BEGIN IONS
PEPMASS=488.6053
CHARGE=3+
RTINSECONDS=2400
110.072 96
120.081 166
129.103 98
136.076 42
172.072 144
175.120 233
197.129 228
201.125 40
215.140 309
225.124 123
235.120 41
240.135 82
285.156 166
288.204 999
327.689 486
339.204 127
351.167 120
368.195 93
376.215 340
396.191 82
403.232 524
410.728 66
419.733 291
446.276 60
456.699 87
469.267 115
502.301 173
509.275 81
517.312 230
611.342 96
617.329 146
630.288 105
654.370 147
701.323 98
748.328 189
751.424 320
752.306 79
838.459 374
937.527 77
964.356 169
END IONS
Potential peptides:
1. ELGNLVSPHATGIR	very high, 99%
Formula: C63H106N20O20; Monoisotopic mass: 1462.7892 Da; Precursor error: +3.3 ppm; Bond coverage: 9 of 13; Source protein: Protein cordon-bleu (COBL, O75128); Species: Homo sapiens; Observed mass: 1462.794 Da; Order taken from the database: E1-L2, G3-L5, T11-G12
Fragment matches: 175.120 (y1+), 288.204 (y2+), 446.276 (y4+), 517.312 (y5+), 654.370 (y6+), 327.689 (y6++), 751.424 (y7+), 376.215 (y7++), 838.459 (y8+), 419.733 (y8++), 937.527 (y9+), 469.267 (y9++), 611.342 (y12++), 410.728 (y8-H2O++), 225.124 (b2-H2O+), 396.191 (b4-H2O+), 509.275 (b5-H2O+), 215.140 (a2+), 172.072 (GN internal), 235.120 (PH internal), 285.156 (LGN internal), 110.072 (H immonium)

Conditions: Origin (species): Homo sapiens. Fragment ions were generated by HCD.